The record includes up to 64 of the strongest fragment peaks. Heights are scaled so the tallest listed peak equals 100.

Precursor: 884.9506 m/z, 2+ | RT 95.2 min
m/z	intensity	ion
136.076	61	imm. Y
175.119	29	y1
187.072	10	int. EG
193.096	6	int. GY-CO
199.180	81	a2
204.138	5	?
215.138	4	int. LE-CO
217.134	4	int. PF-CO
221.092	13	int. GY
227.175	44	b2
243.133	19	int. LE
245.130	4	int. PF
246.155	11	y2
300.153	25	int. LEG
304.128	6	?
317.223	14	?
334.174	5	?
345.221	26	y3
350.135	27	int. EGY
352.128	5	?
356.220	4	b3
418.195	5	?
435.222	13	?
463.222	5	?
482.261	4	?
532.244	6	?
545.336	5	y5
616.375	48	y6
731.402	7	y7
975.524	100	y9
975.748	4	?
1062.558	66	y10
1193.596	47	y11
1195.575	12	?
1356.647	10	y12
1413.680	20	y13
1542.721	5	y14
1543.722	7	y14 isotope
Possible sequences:
#1 ILEGYMSPFDATVVAR (prob. 99%)
Elemental formula: C80H125N19O24S | Calculated mass: 1767.8866 Da | Mass error: +0.1 ppm | Intensity explained: 89% | Order not shown by the fragments: P8-F9, T12-V13

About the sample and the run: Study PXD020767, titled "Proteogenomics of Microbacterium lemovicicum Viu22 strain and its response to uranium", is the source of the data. Origin (species): Microbacterium sp. LEw-1055. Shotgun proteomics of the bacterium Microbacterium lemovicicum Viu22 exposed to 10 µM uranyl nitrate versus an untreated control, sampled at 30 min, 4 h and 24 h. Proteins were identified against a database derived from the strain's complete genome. Recorded for this sample: strain: Viu22. The proteins were cleaved with trypsin. Instrument | Q Exactive HF.